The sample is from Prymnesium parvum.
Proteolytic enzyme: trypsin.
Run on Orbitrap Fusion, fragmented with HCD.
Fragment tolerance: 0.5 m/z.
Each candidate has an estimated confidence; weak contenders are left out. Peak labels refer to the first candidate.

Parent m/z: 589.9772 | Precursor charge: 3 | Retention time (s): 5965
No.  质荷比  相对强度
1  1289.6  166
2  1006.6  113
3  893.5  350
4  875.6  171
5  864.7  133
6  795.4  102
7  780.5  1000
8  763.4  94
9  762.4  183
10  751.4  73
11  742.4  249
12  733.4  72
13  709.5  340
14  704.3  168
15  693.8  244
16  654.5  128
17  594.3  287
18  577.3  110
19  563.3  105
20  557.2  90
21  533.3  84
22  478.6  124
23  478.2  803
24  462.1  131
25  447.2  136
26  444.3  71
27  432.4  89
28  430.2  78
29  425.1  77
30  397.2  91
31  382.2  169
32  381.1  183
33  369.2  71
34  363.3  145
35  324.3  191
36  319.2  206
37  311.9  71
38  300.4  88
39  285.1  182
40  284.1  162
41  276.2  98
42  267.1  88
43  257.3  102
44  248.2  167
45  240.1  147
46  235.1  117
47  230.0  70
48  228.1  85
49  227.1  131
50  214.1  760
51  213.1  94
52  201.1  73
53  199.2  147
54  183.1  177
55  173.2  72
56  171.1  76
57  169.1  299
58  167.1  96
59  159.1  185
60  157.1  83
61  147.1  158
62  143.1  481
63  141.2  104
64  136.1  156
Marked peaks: {"143.1": "b2", "147.1": "y1", "214.1": "b3", "230.0": "y2-H2O", "248.2": "y2", "267.1": "b4-H2O", "285.1": "b4", "319.2": "y3", "430.2": "y4-NH3", "447.2": "y4 or y8²⁺", "577.3": "y5-NH3", "594.3": "y5", "693.8": "y13²⁺", "709.5": "y6", "733.4": "y14-H2O²⁺", "742.4": "y14²⁺", "762.4": "b9", "780.5": "y7", "875.6": "b10 or y8-H2O", "893.5": "y8", "1006.6": "y9", "1289.6": "y12"}
First choice: AAAAPPPADLIADFQATK [confident, 99%]
Mods: none; Formula: C80H126N20O25; Calculated mass: 1766.9203 Da; Precursor error: -5.9 ppm; Bond coverage: 13 of 17; Source protein: V-type proton ATPase subunit D (AB1Y20_008742, A0AB34IR72); Residues: 226-243; Taxon: Prymnesium parvum; Neutral mass: 1766.910 Da; Order taken from the database: P7-D9, F14-Q15